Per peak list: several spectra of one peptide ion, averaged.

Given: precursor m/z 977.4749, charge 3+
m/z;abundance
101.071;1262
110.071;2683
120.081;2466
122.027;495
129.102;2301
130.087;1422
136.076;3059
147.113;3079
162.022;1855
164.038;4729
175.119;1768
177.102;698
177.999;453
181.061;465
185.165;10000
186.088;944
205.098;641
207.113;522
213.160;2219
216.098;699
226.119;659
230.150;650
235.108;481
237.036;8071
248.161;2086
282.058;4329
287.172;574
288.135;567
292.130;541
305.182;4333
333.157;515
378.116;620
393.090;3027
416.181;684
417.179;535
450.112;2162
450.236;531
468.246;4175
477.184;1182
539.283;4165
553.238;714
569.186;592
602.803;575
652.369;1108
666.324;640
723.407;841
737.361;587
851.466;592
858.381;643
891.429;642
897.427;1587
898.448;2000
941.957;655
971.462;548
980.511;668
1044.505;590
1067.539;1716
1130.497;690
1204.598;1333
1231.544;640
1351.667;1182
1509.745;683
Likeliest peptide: NTKVIC(cam)QGFTGSQGTFHSEQAIAYGTK, probability 99%
Molecular formula: C127H196N36O42S
Monoisotopic mass: 2929.4029 Da
Share of listed intensity explained: 60%
Source protein: Succinate--CoA ligase [ADP-forming] subunit alpha (sucD, P0AGE9)
Protein positions: 8-34
Stretches of unproven order: N1-T2, K3-F9, G11-Q13, G14-T15
Annotated peaks:
101.071 → imm. Q
110.071 → imm. H
120.081 → imm. F
129.102 → y1-H2O
130.087 → y1-NH3
136.076 → imm. Y
147.113 → y1
177.102 → int. GF-CO
185.165 → int. VI-CO
186.088 → int. QG
205.098 → int. GF
207.113 → int. AY-CO
213.160 → int. VI
216.098 → b2
230.150 → y2-H2O
235.108 → int. AY
248.161 → y2
287.172 → y3-H2O
292.130 → int. AYG
305.182 → y3
333.157 → int. QGF
416.181 → int. SEQA
450.236 → y4-H2O
468.246 → y4
539.283 → y5
602.803 → y11++
652.369 → y6
723.407 → y7
851.466 → y8
891.429 → y17++
941.957 → y18++
980.511 → y9
1067.539 → y10
1204.598 → y11
1351.667 → y12
1509.745 → y14

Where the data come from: The sample was prepared from Escherichia coli. Note that fragmentation was by HCD.